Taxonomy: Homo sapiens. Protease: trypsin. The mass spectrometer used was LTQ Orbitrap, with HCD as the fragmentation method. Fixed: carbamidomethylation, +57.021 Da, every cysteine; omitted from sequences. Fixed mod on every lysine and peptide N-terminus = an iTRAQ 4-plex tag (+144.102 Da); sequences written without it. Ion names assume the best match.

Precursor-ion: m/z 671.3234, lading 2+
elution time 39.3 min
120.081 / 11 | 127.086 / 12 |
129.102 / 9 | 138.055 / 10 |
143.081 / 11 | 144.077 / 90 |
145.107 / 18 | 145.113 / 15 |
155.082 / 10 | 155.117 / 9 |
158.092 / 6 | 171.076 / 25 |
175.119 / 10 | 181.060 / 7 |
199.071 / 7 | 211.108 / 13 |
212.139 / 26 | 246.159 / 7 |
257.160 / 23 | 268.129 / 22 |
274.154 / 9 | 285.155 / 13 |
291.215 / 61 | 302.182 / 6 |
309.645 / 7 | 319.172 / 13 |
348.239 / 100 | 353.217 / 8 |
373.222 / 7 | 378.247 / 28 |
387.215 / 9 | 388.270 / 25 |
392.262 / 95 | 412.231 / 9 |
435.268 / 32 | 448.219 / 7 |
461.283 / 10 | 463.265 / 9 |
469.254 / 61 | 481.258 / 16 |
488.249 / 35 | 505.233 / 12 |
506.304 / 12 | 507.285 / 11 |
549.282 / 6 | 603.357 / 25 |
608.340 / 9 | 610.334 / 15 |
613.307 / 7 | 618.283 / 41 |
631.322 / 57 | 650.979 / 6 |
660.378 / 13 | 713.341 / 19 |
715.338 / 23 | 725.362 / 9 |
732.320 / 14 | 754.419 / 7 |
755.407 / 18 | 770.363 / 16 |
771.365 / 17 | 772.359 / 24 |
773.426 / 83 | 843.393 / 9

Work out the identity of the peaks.
291.215: y1
348.239: y2
463.265: y3
610.334: y4
725.362: y5
274.154: b1
373.222: b2
488.249: b3
732.320: b5
246.159: a1
120.081: Imm-F

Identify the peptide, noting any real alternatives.
EVDEDFDGK [0.99]

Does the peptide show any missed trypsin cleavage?
No.